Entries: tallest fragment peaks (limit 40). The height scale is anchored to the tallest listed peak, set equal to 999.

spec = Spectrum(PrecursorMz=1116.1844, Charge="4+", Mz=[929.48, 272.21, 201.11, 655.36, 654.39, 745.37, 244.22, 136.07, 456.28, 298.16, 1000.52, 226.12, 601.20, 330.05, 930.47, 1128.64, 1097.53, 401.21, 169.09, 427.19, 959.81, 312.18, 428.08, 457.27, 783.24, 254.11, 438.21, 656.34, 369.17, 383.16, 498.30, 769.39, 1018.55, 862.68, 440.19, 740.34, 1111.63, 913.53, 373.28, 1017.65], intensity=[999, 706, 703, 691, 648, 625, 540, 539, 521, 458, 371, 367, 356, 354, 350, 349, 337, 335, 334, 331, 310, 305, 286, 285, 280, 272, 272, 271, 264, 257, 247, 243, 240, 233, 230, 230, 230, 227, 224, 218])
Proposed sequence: no confident match
Neutral mass: 4460.708 Da

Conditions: Organism of origin: Mus musculus. The measurements were made on Orbitrap Fusion Lumos. Fragment masses are of low resolution, good to about 0.5 m/z.